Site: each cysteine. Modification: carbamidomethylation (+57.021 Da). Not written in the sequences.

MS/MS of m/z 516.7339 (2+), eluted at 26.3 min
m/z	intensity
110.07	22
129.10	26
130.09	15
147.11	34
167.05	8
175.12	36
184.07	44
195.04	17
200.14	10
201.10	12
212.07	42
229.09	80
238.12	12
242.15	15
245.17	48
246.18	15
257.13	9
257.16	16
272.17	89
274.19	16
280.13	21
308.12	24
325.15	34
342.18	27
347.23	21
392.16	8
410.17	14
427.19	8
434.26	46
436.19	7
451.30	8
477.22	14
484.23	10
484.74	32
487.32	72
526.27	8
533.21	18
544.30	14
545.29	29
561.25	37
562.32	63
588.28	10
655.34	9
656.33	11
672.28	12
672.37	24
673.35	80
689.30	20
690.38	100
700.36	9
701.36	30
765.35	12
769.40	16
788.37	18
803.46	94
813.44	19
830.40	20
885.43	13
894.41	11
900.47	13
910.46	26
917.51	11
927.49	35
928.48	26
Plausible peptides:
- M[Oxidation]PVQPCER (0.90)
Formula: C41H69N13O14S2
Precursor error: +0.4 ppm
Matched intensity: 10%
Observed mass: 1031.453 Da
Identified fragments:
110.07	22	?
129.10	26	?
130.09	15	?
147.11	34	?
167.05	8	?
175.12	36	y1
184.07	44	?
195.04	17	?
200.14	10	?
201.10	12	?
212.07	42	?
229.09	80	?
238.12	12	?
242.15	15	?
245.17	48	?
246.18	15	?
257.13	9	?
257.16	16	?
272.17	89	?
274.19	16	?
280.13	21	?
308.12	24	?
325.15	34	?
342.18	27	?
347.23	21	?
392.16	8	?
410.17	14	?
427.19	8	?
434.26	46	?
436.19	7	?
451.30	8	?
477.22	14	?
484.23	10	?
484.74	32	prec-CH4SO++
487.32	72	?
526.27	8	?
533.21	18	?
544.30	14	?
545.29	29	?
561.25	37	y4
562.32	63	?
588.28	10	?
655.34	9	?
656.33	11	?
672.28	12	y5-NH3
672.37	24	?
673.35	80	?
689.30	20	y5
690.38	100	?
700.36	9	?
701.36	30	?
765.35	12	?
769.40	16	?
788.37	18	y6
803.46	94	?
813.44	19	?
830.40	20	?
885.43	13	y7
894.41	11	?
900.47	13	?
910.46	26	?
917.51	11	?
927.49	35	?
928.48	26	?

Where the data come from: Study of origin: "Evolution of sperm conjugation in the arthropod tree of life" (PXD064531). Experimental condition: organism: Cuerna striata; material: spermatostyles (pooled from several males); extract: SDS-PAGE gel slice, in-gel tryptic digest; fraction: gel slice 3. The digest was prepared with trypsin. Acquired on Orbitrap Fusion Lumos.